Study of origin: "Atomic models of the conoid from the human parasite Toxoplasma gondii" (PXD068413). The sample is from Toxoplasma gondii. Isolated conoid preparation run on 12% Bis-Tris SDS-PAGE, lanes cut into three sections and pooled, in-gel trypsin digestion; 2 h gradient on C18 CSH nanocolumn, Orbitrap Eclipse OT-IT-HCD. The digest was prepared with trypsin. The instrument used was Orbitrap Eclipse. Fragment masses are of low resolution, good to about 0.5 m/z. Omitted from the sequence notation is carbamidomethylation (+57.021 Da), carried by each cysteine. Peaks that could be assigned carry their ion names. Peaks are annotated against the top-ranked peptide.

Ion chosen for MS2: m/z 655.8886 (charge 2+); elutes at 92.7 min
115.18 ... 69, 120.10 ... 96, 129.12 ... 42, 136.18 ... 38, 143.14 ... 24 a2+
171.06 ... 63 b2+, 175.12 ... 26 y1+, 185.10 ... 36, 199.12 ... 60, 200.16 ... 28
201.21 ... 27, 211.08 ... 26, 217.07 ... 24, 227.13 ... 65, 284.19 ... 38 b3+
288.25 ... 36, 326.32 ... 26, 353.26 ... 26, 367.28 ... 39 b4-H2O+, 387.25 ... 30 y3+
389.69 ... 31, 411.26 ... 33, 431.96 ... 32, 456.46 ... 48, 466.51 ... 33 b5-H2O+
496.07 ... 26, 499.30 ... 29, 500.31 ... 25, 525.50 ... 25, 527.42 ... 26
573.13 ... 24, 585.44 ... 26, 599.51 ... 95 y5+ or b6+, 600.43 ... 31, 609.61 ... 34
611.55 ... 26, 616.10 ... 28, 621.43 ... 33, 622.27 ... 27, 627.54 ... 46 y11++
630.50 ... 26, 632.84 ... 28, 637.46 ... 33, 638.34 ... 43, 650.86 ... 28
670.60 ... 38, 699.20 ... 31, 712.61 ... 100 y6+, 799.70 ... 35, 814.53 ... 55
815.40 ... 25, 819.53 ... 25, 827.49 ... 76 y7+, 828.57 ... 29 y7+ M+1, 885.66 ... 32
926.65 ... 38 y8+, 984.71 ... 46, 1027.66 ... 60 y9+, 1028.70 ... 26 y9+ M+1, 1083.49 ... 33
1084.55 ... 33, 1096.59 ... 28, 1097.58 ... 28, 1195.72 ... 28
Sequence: GLLTVDLPDLVR, secure, 99%
Source protein: Cyclin-dependent kinases regulatory subunit (TGME49_219832, S8FZB9) | Organism: Toxoplasma gondii | Order taken from the database: L7-D9, L10-V11